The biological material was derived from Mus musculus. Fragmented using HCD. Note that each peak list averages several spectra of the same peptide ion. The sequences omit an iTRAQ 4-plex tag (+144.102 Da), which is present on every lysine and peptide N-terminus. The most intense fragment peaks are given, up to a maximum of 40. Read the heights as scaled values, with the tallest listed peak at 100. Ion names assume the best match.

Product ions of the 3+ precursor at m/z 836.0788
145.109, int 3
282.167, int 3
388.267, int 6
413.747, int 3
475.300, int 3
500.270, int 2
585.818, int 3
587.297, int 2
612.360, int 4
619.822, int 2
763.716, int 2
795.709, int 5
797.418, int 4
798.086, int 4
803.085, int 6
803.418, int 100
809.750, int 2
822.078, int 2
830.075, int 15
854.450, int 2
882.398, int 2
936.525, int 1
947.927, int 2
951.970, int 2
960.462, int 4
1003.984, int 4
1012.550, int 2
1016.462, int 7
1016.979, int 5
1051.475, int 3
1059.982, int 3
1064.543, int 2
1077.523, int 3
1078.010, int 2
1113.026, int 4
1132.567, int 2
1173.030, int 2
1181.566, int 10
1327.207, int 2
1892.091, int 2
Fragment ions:
388.267: y2
475.300: y3
612.360: y4
413.747: y6++
1012.550: y8
585.818: y10++
960.462: y17++
1003.984: y18++
1077.523: y19++
1113.026: y20++
282.167: b1
500.270: b3
587.297: b4
854.450: b7
947.927: b17++
1016.462: b18++
1059.982: b19++
619.822: b11-H3PO4++
882.398: b16-H2O++
803.418: precursor-H3PO4+++
830.075: precursor-H2O+++
145.109: whole tag
1016.979: b18++ isotope
1078.010: y19++ isotope
Interpretation: HAFSPVASVES[+79.9663]ASGETLHSPK
ID confidence: 0.50
Close rivals: HAFSPVAS[+79.9663]VESASGETLHSPK (prob. 0.40)
Organism: Mus musculus